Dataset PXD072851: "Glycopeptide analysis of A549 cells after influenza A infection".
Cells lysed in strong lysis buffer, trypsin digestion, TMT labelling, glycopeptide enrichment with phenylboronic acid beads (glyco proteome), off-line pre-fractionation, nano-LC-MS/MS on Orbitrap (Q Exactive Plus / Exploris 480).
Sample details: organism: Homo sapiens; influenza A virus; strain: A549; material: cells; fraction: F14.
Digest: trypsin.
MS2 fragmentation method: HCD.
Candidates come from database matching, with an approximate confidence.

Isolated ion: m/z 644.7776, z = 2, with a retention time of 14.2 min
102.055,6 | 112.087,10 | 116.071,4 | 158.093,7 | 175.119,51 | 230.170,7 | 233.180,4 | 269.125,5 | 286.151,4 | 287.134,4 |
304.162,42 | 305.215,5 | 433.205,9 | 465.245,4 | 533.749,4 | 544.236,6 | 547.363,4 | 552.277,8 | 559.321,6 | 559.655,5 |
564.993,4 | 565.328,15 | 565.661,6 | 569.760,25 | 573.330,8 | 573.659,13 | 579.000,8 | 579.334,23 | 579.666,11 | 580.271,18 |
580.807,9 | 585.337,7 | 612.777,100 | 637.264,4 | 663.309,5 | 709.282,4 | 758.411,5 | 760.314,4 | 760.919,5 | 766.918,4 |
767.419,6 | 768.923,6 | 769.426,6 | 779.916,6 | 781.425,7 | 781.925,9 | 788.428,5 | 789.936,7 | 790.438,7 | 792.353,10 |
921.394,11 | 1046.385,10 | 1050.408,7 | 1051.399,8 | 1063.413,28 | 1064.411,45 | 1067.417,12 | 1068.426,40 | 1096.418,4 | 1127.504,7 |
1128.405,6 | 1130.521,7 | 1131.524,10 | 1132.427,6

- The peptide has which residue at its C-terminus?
  Arginine [R].

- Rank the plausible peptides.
  [TMTpro]-C[Carbamidomethyl]DM[Oxidation]EEER
Probability: 99%

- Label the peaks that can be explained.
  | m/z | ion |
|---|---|
| 102.055 | imm(E) |
| 112.087 | imm(R-NH3) |
| 158.093 | y1-NH3 |
| 175.119 | y1 |
| 286.151 | y2-H2O |
| 287.134 | y2-NH3 |
| 304.162 | y2 |
| 305.215 | cleaved tag |
| 433.205 | y3 |
| 465.245 | b1 |
| 544.236 | y4-H2O |
| 552.277 | a2 |
| 580.271 | b2 |
| 612.777 | parent-CH4SO²⁺ |
| 663.309 | b3-CH4SO |
| 709.282 | y5 |
| 760.314 | y6-CH4SO |
| 792.353 | b4-CH4SO |
| 921.394 | b5-CH4SO |
| 1096.418 | b6-H2O |

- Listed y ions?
  y1, y2, y3 and y5.